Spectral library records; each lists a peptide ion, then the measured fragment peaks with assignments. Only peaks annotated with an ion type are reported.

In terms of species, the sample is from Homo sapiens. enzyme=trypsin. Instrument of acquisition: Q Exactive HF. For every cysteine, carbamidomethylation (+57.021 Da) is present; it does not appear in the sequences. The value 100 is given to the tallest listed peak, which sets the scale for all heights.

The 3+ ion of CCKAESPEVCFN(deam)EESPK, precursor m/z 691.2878
(1011.403; 100) "y8"
(851.376; 78) "y7"
(704.310; 51) "y6"
(962.365; 45) "b8"
(736.275; 40) "b6"
(244.166; 36) "y2"
(1110.472; 36) "y9"
(227.102; 17) "int(PE)"
(589.288; 17) "y5"
(331.197; 15) "y3"
(833.382; 13) "y7-18"
Probability correct: 98%

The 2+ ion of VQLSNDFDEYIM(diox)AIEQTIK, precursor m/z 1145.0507
(228.134; 100) "b2"
(1078.582; 43) "y9"
(965.493; 41) "y8"
(1485.714; 39) "y12"
(618.344; 38) "y5"
(1241.640; 34) "y10"
(1948.896; 33) "y16"
(1632.781; 25) "y13"
(341.217; 23) "b3"
(1370.690; 22) "y11"
(802.473; 20) "y7"
(1747.828; 19) "y14"
(211.107; 18) "b2-17"
(1861.854; 16) "y15"
(731.438; 16) "y6"
(2061.988; 15) "y17"
(430.193; 15) "int(LSND)"
(489.303; 14) "y4"
(361.244; 13) "y3"
(461.240; 11) "int(IM(diox)AI)"
(640.293; 10) "b6-17"
(243.134; 9) "int(IE)"
(260.196; 8) "y2"
(242.149; 8) "int(QL)"
(201.123; 7) "int(LS)"
(600.337; 7) "y5-18"
(173.128; 4) "int(LS-28)"
(317.109; 4) "int(SND)"
Probability correct: 90%

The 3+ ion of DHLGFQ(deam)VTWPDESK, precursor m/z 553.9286
(575.271; 100) "y5"
(120.081; 97) "imm F"
(159.091; 54) "imm W"
(699.310; 39) "b6"
(129.102; 34) "y1-18"
(761.339; 21) "y6"
(253.093; 16) "b2"
(173.128; 16) "int(VT-28)"
(147.113; 16) "y1"
(798.376; 16) "b7"
(881.409; 16) "b8-18"
(130.086; 14) "y1-17"
(570.267; 14) "b5"
(288.135; 13) "y5^2"
(234.144; 13) "y2"
(862.395; 11) "y7"
(345.178; 10) "y3-18"
(342.129; 7) "int(PDE)"
(478.212; 6) "y4"
(366.177; 6) "b3"
(899.425; 6) "b8"
(201.125; 5) "int(VT)"
(423.194; 5) "b4"
(213.086; 5) "int(PD)"
(557.263; 5) "y5-18"
Probability correct: 99%